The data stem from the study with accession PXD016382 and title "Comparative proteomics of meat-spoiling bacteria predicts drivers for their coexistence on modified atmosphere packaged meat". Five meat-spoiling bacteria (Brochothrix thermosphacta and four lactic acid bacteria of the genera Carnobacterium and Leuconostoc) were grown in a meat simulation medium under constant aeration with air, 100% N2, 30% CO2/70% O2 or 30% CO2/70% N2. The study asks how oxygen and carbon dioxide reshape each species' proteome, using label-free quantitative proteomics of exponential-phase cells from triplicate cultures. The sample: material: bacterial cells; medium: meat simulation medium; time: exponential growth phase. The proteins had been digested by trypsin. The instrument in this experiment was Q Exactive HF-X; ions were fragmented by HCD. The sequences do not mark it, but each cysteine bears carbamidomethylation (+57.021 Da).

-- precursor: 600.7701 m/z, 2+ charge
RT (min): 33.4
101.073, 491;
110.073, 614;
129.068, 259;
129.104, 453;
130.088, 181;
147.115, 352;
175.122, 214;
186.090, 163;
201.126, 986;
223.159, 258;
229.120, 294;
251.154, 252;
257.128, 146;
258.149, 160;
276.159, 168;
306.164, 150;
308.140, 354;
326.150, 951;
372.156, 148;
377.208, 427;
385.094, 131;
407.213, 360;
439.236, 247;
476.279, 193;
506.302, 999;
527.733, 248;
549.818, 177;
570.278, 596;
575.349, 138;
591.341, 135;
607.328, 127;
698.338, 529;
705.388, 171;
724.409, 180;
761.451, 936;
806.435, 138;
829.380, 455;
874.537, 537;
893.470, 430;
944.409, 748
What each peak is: 175.12 = y1 +R | 306.16 = y2 +M | 407.21 = y3 +T | 570.28 = y4 +Y | 698.34 = y5 +Q | 829.38 = y6 +M | 944.41 = y7 +D | 129.07 = b2 +AG | 257.13 = b3 +Q | 372.16 = b4 +D | 527.73 = y8-H2O^2+ | 101.07 = a2
Peptide call: AGQDMQYTMR (confidence 99%)
Modifications: none
Formula: C48H77N15O17S2
Theoretical neutral mass: 1199.5063 Da
Cleavages seen: 8 of 9
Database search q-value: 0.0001
Protein: Chaperone protein DnaJ (dnaJ, A0A1D2LEQ7)
Location: 115-124
Observed mass: 1199.526 Da
Order taken from the database: A1-G2
Probably co-isolated: TSHISVVVTEK, 2+, precursor 600.34. Ions: 147.12 = y1 | 276.16 = y2 | 326.15 = b3 | 377.21 = y3 | 439.24 = b4 | 476.28 = y4 | 575.35 = y5 | 724.41 = b7 | 761.45 = y7 | 874.54 = y8